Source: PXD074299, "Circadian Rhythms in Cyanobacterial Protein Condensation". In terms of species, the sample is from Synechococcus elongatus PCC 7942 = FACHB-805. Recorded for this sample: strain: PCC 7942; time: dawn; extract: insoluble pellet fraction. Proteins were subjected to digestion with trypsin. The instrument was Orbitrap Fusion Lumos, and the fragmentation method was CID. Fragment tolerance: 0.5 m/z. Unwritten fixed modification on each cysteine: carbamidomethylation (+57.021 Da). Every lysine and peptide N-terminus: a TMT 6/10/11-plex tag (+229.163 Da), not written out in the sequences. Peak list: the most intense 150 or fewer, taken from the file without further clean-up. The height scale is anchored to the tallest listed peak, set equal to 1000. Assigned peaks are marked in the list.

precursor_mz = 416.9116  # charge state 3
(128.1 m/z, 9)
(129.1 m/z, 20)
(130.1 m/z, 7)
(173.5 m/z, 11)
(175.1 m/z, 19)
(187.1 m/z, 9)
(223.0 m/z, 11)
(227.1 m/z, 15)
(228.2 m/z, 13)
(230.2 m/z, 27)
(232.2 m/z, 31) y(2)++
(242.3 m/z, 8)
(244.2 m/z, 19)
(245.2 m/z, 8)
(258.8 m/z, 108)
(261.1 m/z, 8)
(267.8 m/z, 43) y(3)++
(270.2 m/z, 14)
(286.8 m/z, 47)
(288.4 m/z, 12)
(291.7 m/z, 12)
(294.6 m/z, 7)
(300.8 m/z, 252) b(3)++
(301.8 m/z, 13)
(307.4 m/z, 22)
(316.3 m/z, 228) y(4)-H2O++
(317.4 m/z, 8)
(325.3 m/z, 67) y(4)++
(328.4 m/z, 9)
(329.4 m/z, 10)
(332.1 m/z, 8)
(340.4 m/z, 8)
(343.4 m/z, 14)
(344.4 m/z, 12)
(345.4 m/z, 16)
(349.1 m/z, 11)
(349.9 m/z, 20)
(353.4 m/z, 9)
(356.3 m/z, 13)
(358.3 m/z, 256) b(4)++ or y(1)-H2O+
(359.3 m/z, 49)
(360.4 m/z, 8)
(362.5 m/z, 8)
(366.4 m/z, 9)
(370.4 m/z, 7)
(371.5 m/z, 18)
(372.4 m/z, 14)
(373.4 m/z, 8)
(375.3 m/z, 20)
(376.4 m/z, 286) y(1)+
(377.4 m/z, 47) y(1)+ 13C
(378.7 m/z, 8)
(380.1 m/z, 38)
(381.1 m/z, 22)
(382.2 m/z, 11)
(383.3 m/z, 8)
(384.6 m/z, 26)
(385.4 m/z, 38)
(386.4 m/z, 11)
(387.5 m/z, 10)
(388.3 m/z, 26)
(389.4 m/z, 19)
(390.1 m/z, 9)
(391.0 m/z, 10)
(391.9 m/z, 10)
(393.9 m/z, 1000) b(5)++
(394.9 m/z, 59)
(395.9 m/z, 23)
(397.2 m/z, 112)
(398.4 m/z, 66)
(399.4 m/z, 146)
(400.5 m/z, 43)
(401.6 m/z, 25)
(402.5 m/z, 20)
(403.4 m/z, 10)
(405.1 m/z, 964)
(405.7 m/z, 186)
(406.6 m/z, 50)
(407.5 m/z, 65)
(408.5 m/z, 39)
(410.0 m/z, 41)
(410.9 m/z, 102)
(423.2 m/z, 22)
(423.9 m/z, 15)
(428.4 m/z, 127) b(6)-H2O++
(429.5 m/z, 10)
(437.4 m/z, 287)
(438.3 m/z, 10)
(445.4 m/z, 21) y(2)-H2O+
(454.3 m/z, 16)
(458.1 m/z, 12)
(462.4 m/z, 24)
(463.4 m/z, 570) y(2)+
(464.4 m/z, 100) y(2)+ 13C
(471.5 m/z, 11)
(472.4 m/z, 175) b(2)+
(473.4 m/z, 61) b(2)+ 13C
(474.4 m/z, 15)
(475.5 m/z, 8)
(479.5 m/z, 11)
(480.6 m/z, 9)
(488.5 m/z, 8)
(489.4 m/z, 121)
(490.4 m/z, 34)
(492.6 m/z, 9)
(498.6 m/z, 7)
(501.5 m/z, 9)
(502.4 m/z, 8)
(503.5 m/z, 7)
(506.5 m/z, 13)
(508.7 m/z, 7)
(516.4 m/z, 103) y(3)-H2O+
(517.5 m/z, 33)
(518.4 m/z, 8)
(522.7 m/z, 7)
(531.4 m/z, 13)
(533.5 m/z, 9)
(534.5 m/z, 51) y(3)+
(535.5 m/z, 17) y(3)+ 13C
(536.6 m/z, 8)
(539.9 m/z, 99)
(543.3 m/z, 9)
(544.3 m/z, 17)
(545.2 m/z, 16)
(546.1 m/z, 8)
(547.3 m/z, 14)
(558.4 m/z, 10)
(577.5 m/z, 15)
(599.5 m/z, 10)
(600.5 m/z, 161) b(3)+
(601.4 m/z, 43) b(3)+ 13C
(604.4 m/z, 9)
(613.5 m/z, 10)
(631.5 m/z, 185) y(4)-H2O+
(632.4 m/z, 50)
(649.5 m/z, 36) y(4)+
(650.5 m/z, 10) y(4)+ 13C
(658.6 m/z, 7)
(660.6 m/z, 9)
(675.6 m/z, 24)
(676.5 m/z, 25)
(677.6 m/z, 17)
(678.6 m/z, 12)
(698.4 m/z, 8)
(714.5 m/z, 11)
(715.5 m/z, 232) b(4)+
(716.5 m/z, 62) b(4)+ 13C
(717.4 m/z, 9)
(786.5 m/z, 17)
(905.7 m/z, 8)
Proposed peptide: ELQDASK
Confidence: confident, 99%
PTMs: only the fixed ones
Share of listed intensity explained: 51%
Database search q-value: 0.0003
From protein: SpoVT-AbrB domain-containing protein (Synpcc7942_2255, Q31KY4)
Taxon: Synechococcus elongatus
Stretches of unproven order: E1-L2